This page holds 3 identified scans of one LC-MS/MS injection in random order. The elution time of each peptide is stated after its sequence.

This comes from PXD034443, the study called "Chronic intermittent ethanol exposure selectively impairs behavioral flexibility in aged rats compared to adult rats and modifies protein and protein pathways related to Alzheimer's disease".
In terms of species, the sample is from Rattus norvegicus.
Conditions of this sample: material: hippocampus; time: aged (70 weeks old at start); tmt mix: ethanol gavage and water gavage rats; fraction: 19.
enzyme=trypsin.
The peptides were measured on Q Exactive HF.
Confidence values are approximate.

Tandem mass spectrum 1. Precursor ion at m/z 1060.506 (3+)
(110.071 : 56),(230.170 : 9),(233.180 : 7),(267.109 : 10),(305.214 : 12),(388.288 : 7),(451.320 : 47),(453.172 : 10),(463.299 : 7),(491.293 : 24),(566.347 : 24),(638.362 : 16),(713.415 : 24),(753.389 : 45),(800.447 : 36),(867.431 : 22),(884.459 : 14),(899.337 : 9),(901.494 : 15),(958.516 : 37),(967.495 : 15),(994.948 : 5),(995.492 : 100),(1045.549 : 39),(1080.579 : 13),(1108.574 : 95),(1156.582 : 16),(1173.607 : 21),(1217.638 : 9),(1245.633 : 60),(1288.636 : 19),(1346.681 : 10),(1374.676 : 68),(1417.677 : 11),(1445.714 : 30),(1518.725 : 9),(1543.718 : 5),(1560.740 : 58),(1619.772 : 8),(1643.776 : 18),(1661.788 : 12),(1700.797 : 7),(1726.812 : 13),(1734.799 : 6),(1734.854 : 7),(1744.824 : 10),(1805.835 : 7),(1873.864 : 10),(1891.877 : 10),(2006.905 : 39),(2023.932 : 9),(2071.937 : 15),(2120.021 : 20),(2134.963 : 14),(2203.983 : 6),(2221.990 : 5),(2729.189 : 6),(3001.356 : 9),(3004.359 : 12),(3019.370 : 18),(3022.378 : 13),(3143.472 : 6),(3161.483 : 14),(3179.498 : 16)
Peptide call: (tmtpro)-WFDNQIHEADTTEDQSGTSFDK(tmtpro)
Confidence: secure, 99%
Fragment annotation: 995.49 [b5] | 1108.57 [b6] | 1374.68 [b8] | 1245.63 [b7] | 1560.74 [b10] | 110.07 [immonium H] | 451.32 [y1] | 753.39 [b3] | 1045.55 [y7] | 2006.91 [b14] | 958.52 [y6] | 800.45 [y4] | 1445.71 [b9] | 566.35 [y2] | 713.42 [y3] | 491.29 [b1] | 867.43 [b4] | 1173.61 [y8] | 1288.64 [y9] | 1643.78 [b11-18] | 1156.58 [y8-17] | 3179.50 [parent] | 638.36 [b2] | 2071.94 [y16] | 901.49 [y5] | 967.50 [a5] | 2134.96 [b15] | 1080.58 [a6] | 305.21 [cleaved tag] | 1661.79 [b11] | 1417.68 [y10] | 1891.88 [b13] | 267.11 [internal HE] | 1744.82 [b12-18] | 453.17 [internal HEAD] | 1346.68 [a8] | 1873.86 [b13-18] | 1518.73 [y11] | 1217.64 [a7] | 1619.77 [y12] | 1805.84 [y14] | 463.30 [a1] | 1734.80 [y13] | 2203.98 [b16-18] | 2729.19 [b21] | 994.95 [b14-18(2+)] | 1543.72 [b10-17] | 2221.99 [b16]
Eluted at 67.7 min

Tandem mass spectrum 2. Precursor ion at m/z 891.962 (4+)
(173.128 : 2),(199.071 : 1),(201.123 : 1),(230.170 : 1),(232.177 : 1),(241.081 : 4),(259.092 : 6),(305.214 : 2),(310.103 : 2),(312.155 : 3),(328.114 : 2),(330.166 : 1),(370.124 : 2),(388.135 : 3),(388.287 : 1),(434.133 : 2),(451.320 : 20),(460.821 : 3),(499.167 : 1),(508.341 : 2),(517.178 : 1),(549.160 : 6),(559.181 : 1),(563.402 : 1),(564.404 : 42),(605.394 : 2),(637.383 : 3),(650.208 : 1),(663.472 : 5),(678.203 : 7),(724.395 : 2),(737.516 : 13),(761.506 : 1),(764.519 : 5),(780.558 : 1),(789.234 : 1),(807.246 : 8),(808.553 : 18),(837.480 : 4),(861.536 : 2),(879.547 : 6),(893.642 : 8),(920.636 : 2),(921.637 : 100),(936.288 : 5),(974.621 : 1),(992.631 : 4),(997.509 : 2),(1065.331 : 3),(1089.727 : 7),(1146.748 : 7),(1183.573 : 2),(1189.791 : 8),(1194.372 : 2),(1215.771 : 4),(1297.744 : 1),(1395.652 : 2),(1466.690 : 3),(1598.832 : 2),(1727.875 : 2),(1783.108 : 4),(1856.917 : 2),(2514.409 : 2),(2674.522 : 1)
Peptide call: (tmtpro)-K(tmtpro)AIPAGC(triox)GDEEEEEEESILDTVLK(tmtpro)
Confidence: probable, 90%
Fragment annotation: 921.64 [b3] | 564.40 [y2] | 451.32 [y1] | 808.55 [b2] | 737.52 [b1] | 893.64 [a3] | 1146.75 [b6] | 1089.73 [b5] | 259.09 [internal EE] | 549.16 [internal PAGC(triox)GD] | 879.55 [y5] | 663.47 [y3] | 764.52 [y4] | 241.08 [internal EE-18] | 992.63 [y6] | 312.16 [internal ESI-18] | 388.14 [internal EEE] | 370.12 [internal EEE-18] | 1727.88 [b11] | 1598.83 [b10] | 305.21 [cleaved tag] | 173.13 [internal SI-28] | 434.13 [internal PAGC(triox)G] | 1856.92 [b12] | 861.54 [y5-18] | 974.62 [y6-18] | 1297.74 [b7] | 201.12 [internal SI] | 517.18 [internal EEEE] | 780.56 [a2] | 330.17 [internal ESI]
Eluted at 96.5 min

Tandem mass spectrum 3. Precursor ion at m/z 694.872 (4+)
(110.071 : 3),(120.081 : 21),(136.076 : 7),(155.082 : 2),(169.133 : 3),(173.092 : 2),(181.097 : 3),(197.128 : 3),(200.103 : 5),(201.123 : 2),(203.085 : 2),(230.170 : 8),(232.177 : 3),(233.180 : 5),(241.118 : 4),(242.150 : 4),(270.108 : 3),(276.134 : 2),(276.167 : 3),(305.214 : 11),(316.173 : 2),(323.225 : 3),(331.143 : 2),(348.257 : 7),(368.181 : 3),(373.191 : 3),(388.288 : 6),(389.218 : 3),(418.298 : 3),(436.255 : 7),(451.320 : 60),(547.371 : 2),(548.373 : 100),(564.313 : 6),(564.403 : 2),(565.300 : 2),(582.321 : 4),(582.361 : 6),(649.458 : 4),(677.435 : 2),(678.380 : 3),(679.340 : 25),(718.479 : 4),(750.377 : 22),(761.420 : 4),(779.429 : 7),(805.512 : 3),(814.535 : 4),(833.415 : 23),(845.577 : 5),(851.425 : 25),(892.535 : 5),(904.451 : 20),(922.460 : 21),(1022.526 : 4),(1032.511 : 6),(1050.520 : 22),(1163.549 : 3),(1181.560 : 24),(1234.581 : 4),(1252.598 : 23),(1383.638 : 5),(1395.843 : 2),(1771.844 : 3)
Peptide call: (tmtpro)-MQDATAQMAMLQFISSGLPK(tmtpro)
Confidence: secure, 99%
Fragment annotation: 548.37 [y2] | 451.32 [y1] | 851.43 [b5] | 679.34 [b3] | 1181.56 [b8] | 833.42 [b5-18] | 1252.60 [b9] | 1050.52 [b7] | 750.38 [b4] | 120.08 [immonium F] | 922.46 [b6] | 904.45 [b6-18] | 305.21 [cleaved tag] | 436.26 [b1] | 564.31 [b2] | 1032.51 [b7-18] | 1383.64 [b10] | 892.54 [y6] | 200.10 [internal AQ] | 242.15 [internal LQ] | 718.48 [y4] | 1022.53 [a7] | 1234.58 [b9-18] | 1771.84 [b13] | 373.19 [internal MLQ] | 389.22 [internal LQF] | 1163.55 [b8-18] | 805.51 [y5] | 331.14 [internal AQM] | 173.09 [internal AT] | 201.12 [internal IS] | 203.09 [internal MA] | 155.08 [internal AT-18] | 276.13 [internal QF]
Eluted at 102.4 min